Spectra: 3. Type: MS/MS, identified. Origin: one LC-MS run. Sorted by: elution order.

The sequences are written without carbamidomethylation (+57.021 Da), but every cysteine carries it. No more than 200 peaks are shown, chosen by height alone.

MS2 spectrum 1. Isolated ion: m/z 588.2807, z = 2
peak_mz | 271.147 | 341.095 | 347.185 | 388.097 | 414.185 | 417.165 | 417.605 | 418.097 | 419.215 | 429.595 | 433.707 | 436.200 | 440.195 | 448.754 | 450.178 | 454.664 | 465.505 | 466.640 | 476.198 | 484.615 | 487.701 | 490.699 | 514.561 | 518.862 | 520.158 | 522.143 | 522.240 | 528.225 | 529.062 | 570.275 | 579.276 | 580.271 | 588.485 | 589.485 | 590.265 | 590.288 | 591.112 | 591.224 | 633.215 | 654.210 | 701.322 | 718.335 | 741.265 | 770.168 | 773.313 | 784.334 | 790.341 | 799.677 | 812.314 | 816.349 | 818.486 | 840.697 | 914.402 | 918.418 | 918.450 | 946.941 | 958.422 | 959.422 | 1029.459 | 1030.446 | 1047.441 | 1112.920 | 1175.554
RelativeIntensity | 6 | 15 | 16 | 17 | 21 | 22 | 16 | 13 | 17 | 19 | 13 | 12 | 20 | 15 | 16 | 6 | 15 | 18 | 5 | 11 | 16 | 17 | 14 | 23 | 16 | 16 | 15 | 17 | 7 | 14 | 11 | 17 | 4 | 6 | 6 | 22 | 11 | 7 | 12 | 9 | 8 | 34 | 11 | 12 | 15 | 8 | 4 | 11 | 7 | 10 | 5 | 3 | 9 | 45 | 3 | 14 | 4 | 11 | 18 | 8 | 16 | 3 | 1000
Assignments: 590.288 [y6], 718.335 [y8], 918.418 [y10], 1047.441 [y11], 701.322 [b7], 816.349 [b8], 958.422 [b10], 1029.459 [b11], 1030.446 [y11-17], 579.276 [prec-18^2], 1175.554 [prec]
Suggested sequence: KEEAGADDAAAK
Conf.: high
Other candidates: none close
Modified residues: none
Intensity explained: 65%
Backbone bonds with an ion: 8 of 11
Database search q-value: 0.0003
From protein: Lipoprotein (CCNA_03938, A0A0H3IXN5)
Protein positions: 27-38
Neutral mass: 1174.547 Da

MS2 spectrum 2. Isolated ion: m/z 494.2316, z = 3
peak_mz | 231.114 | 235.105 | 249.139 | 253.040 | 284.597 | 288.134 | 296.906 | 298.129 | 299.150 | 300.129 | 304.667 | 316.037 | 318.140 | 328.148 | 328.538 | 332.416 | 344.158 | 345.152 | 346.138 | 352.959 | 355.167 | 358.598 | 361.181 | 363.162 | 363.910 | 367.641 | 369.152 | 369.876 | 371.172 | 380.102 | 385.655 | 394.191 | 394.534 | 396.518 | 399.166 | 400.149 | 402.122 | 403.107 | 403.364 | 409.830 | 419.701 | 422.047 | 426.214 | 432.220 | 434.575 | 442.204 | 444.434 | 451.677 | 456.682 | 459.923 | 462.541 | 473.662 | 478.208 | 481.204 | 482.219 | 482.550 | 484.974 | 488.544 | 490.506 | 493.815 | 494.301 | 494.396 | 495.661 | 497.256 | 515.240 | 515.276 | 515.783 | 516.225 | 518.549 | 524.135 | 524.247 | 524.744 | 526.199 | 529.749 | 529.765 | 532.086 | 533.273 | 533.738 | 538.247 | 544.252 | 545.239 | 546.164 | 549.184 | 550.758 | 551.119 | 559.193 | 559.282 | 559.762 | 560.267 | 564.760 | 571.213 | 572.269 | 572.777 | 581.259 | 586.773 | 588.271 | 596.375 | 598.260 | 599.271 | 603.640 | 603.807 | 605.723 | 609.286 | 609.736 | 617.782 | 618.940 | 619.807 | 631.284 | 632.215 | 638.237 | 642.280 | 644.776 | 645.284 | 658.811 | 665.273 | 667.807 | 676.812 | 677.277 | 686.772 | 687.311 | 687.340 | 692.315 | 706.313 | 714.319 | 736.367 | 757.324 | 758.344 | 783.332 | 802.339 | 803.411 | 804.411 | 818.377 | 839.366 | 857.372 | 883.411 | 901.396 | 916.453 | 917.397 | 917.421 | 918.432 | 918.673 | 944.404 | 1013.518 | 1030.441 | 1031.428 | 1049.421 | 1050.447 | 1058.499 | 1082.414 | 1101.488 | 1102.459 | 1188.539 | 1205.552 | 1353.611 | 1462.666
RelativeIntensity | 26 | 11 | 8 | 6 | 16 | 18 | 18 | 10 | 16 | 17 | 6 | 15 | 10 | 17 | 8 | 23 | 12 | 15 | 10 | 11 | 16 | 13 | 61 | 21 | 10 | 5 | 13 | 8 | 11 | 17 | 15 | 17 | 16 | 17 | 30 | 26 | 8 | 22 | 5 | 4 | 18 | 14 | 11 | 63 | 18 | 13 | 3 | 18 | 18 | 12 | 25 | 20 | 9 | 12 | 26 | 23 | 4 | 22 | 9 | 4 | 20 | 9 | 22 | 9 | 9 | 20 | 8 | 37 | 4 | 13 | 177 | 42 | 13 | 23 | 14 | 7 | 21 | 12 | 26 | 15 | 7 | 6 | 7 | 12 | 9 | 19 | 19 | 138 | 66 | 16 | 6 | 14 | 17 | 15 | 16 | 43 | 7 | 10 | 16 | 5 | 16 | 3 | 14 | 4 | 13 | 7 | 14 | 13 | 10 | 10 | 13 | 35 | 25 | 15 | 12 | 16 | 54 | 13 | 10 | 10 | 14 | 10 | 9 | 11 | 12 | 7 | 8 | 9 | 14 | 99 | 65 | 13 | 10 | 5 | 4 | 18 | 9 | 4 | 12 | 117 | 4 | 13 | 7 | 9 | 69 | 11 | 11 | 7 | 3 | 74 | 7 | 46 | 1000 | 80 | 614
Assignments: 361.181 [y3], 432.220 [y4], 533.273 [y5], 803.411 [y7], 918.432 [y8], 524.247 [y9^2], 559.762 [y10^2], 1205.552 [y11], 676.812 [y12^2], 363.162 [b3], 344.158 [y3-17], 1030.441 [y9-17], 515.240 [y9-18^2], 1101.488 [y10-17], 550.758 [y10-18^2], 1188.539 [y11-17], 667.807 [y12-18^2], 345.152 [b3-18], 346.138 [b3-17], 545.239 [b5-18], 516.225 [b9-18^2], 644.776 [b12-18^2], 235.105 [int(FS)], 524.744 [y9^2 isotope], 560.267 [y10^2 isotope], 804.411 [y7 isotope]
Suggested sequence: QFSAEDRNTAADR
Conf.: very high
Other candidates: none close
Modified residues: none
Intensity explained: 48%
Backbone bonds with an ion: 9 of 12
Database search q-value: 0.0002
From protein: TonB-dependent outer membrane channel HutA (hutA, A0A0H3CA06)
Protein positions: 342-354
Neutral mass: 1479.673 Da

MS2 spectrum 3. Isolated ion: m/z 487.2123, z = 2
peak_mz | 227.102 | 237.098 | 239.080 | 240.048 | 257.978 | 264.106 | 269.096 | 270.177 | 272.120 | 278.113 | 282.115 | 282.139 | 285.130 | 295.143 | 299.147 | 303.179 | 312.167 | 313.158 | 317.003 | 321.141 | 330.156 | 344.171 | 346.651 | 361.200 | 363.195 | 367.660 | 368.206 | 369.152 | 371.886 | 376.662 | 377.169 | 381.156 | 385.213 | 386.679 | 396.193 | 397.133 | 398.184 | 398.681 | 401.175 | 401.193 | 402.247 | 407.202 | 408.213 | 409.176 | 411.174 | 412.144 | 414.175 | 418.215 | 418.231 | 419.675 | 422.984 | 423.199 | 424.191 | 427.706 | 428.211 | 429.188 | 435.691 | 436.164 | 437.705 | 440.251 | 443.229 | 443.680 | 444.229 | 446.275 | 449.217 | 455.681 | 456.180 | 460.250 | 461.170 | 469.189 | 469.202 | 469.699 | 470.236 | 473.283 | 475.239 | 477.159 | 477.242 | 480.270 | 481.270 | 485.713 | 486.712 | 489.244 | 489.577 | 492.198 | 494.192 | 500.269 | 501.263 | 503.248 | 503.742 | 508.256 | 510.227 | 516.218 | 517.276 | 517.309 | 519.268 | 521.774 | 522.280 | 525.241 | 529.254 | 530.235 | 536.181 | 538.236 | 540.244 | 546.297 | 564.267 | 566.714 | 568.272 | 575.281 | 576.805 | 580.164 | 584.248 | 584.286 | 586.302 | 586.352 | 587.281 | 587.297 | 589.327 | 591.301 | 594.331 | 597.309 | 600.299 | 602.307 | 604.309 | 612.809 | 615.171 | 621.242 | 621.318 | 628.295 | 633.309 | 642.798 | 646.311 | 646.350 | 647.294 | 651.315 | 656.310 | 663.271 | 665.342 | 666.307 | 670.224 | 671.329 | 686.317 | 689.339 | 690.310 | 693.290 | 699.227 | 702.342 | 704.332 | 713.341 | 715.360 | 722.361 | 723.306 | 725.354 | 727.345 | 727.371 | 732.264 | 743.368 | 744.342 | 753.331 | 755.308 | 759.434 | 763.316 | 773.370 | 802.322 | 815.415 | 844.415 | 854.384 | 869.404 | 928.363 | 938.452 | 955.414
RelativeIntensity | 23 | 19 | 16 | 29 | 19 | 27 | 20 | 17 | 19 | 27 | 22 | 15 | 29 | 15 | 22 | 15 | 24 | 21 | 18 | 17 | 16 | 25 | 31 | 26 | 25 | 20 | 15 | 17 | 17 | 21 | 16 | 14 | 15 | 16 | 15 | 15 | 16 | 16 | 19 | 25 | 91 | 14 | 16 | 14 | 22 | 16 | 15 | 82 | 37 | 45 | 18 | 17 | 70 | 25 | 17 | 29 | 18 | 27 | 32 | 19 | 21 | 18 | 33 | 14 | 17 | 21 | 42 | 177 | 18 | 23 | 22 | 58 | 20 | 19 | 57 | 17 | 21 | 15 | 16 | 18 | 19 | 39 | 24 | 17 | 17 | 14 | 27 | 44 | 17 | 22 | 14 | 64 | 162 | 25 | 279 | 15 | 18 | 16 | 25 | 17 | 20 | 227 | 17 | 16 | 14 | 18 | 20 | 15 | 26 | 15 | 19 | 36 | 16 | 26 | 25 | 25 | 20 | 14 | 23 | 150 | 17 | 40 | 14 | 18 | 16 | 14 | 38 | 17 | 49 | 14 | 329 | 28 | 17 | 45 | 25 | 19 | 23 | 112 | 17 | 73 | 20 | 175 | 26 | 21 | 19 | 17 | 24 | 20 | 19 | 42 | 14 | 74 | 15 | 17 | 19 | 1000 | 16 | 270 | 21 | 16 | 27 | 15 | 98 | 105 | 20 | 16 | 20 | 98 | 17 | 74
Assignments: 361.200 [y2], 418.215 [y3], 519.268 [y4], 666.307 [y5], 753.331 [y6], 377.169 [y6^2], 344.171 [y2-17], 401.193 [y3-17], 501.263 [y4-18], 602.307 [y5-64], 689.339 [y6-64]
Suggested sequence: GYSM(+15.99)TGWR
Conf.: high
Other candidates: none close
Modified residues: oxidation on M4
Intensity explained: 16%
Backbone bonds with an ion: 5 of 7
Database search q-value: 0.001
From protein: Aminotransferase (CCNA_01603, A0A0H3C8I0)
Protein positions: 240-247
Neutral mass: 972.410 Da

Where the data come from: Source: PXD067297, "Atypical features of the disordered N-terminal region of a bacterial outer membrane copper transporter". The sample material stems from Caulobacter vibrioides NA1000. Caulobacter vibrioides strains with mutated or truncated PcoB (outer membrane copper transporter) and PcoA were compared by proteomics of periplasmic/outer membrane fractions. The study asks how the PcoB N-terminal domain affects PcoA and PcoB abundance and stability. The sample: strain: NA1000; medium: PYE. Protease for the digest: trypsin. Source instrument: timsTOF Pro.